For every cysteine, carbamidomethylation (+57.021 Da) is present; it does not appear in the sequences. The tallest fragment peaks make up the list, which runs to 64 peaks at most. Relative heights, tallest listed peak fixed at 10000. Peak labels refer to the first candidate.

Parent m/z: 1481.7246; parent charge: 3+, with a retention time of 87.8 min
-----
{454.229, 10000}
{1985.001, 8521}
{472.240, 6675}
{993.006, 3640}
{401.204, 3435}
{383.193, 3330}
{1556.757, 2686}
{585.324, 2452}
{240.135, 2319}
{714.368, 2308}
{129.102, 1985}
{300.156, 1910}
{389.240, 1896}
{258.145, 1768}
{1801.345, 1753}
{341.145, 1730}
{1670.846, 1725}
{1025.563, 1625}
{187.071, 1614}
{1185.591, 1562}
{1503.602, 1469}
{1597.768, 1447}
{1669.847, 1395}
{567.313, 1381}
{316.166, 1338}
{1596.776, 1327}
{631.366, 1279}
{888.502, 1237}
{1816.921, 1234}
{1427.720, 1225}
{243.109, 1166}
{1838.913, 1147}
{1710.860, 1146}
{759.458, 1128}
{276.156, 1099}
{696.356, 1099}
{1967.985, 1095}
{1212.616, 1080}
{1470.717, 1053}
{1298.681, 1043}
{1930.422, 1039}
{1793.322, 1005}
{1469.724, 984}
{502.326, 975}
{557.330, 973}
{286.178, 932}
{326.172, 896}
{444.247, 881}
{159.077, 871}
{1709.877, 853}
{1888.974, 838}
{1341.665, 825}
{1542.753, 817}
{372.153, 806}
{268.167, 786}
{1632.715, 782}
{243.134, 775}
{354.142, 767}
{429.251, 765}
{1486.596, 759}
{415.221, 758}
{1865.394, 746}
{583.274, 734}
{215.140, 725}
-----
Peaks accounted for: y2 276.156 | y3 389.240 | y4 502.326 | y5 631.366 | y6 759.458 | y7 888.502 | y8 1025.563 | y9 1185.591 | y10 1298.681 | y11 1427.720 | y13 1669.847 | y14 1816.921 | y16 1985.001 | y16++ 993.006 | b2 187.071 | b3 300.156 | b4 401.204 | b5 472.240 | b6 585.324 | b7 714.368 | b12 1212.616 | b13 1341.665 | b14 1469.724 | b15 1556.757 | y1-H2O 129.102 | y2-H2O 258.145 | y16-NH3 1967.985 | y26-NH3++ 1542.753 | b4-H2O 383.193 | b5-H2O 454.229 | b6-H2O 567.313 | b7-H2O 696.356 | a2 159.077 | a5 444.247 | a6 557.330 | int LT 215.140 | int NQ 243.109 | int IE 243.134 | int ALT-H2O 268.167 | int ALT 286.178 | int PAF 316.166 | int ENQ-H2O 354.142 | int ENQ 372.153 | int TAIE 415.221 | int LPAF 429.251 | b14 M+1 1470.717 | y13 M+1 1670.846
Leading candidate: DALTAIEKPTGDEQSSGCLENQLPAFLEELCHEKEILEK at M+1
Match probability: 35%
Alternatives: DALTAIEKPTGDEQSSGCLEN[Deamidated]QLPAFLEELCHEKEILEK (confidence 30%); DALTAIEKPTGDEQSSGCLENQ[Deamidated]LPAFLEELCHEKEILEK (confidence 10%); DALTAIEKPTGDEQ[Deamidated]SSGCLENQLPAFLEELCHEKEILEK (confidence 10%)
Protein match: Alpha-fetoprotein (AFP, P02771)
Protein positions: 69-107
Protein's organism: Homo sapiens

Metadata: Organism(s): Homo sapiens. Recorded for this sample: clinical group: histologically normal; time: fetal; material: liver; extract: basic reversed-phase peptide fractionation; method: basic reversed-phase fractionation, LTQ Orbitrap Elite; fraction: 08. Protein cleavage by trypsin. Fragmentation technique: HCD.